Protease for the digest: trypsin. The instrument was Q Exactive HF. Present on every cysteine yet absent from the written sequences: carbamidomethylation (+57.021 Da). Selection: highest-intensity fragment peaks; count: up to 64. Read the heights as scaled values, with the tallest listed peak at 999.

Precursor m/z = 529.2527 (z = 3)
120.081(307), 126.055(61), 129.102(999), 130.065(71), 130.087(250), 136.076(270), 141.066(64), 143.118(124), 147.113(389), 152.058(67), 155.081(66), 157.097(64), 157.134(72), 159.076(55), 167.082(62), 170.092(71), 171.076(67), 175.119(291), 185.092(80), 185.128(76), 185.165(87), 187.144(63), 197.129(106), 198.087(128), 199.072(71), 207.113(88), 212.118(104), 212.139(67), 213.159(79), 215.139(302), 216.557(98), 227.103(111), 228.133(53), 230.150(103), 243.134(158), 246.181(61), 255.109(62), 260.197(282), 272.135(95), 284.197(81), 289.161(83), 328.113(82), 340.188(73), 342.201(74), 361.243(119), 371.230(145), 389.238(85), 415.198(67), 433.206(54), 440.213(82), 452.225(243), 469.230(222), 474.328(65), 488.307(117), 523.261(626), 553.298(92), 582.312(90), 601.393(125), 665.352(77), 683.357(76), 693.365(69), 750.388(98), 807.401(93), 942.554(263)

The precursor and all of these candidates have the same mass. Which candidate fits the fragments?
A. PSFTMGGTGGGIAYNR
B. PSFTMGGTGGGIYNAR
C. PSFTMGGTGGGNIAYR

Select A (PSFTMGGTGGGIAYNR). Match counts for b and y ions: 9 for A, 7 for B and 6 for C.

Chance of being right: 0.99
Assigned peaks:
y1 +R 175.12
y2 +N 289.16
y3 +Y 452.23
y4 +A 523.26
y6 +GI 693.37
y7 +G 750.39
y8 +G 807.40
b2 +PS 185.09
b4 +FT 433.21
y2-NH3 272.14
b2-H2O 167.08
b4-H2O 415.20
a2 157.10
GGI internal 228.13
immonium F 120.08
immonium Y 136.08